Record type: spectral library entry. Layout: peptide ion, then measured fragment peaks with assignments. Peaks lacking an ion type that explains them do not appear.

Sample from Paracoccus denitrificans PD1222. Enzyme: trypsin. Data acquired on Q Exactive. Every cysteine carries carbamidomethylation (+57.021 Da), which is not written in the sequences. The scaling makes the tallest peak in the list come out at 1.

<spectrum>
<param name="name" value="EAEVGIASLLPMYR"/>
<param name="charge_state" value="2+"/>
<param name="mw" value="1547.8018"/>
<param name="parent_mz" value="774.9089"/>
<productMz>136.076 143.118 171.113 173.092 175.119 183.077 183.112 185.129 201.087 201.123 229.119 242.150 270.180 286.141 300.155 312.120 330.130 338.180 357.178 411.189 429.198 458.227 468.210 486.220 549.249 566.276 581.294 599.308 679.359 792.443 879.477 950.513 1063.595 1120.617 1219.685</productMz>
<I>0.054 0.069 0.045 0.162 0.156 0.269 0.087 0.027 0.324 0.067 0.101 0.028 0.040 0.070 0.064 0.190 0.447 0.048 0.064 0.088 0.030 0.048 0.201 0.129 0.131 0.638 0.050 0.080 0.302 0.161 0.557 1.000 0.201 0.700 0.174</I>
<label>"Y immonium" "int GI-CO" "int GI" "a_2" "y_1" "b_2-H2O" "int SL-H2O" "int IA" "b_2" "int SL" "int EV" "int GIA" "int VGI" "int EVG" "int AEV" "b_3-H2O" "b_3" "y_2" "int AEVG" "b_4-H2O" "b_4" "a_5" "b_5-H2O" "b_5" "y_4-NH3" "y_4" "b_6-H2O" "b_6" "y_5" "y_6" "y_7" "y_8" "y_9" "y_10" "y_11"</label>
</spectrum>
Assignment confidence: almost certain, 99%